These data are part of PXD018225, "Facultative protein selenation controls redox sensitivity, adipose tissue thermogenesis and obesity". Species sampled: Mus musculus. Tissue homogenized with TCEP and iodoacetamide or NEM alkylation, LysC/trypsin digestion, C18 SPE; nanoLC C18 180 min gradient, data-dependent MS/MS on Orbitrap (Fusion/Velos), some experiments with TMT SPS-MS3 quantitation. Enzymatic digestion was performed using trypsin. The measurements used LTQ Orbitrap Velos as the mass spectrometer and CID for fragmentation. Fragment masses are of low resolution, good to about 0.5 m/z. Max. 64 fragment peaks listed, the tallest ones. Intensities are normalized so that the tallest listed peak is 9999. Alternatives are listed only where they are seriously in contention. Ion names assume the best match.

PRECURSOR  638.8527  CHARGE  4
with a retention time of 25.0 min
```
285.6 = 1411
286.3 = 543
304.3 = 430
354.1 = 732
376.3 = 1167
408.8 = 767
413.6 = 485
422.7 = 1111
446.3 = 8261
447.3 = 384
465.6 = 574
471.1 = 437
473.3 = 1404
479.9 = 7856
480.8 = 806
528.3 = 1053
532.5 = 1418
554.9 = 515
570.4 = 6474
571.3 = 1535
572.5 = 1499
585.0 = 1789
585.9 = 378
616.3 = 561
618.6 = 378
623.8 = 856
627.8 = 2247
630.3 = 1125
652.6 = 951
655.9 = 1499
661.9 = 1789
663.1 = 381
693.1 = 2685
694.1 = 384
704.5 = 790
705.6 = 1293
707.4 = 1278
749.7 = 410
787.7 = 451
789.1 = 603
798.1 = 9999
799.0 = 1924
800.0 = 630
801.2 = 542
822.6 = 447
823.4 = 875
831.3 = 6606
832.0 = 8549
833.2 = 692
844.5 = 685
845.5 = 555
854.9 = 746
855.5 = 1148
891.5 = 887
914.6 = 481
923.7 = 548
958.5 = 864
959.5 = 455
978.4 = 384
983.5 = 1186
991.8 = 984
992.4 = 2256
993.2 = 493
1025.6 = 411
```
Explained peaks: {"y12 2+": 798.1, "y6 2+": 446.3, "b6 2+": 479.9, "b12 2+": 831.3, "y3": 570.4, "y10 2+": 693.1, "b15 2+": 992.4, "b8 2+": 585.0, "b15 3+": 661.9, "y3 13C": 571.3, "y12 3+": 532.5, "y3 2+": 285.6, "y2": 473.3, "b10 2+": 705.6, "y4 or b4": 707.4, "y1": 376.3, "b5 2+": 422.7, "b7 2+": 528.3, "y6": 891.5, "b6": 958.5, "y13 2+": 854.9, "b5": 844.5, "b6 13C": 959.5}
Candidates:
  [+229.1629]-QTFTHNPLLQHDPSHPPK[+229.1629] (99%)
Mods: a TMT 6/10/11-plex tag on the N-terminus and a TMT 6/10/11-plex tag on K18
Theoretical neutral mass: 2551.3701 Da
Error: +4.5 ppm
Intensity explained: 62%
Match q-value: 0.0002
Source protein: Mitochondrial inner membrane protein OXA1L (Oxa1l, Q8BGA9)
Stretches of unproven order: Q1-H5, L9-Q10, H11-D12, P13-H15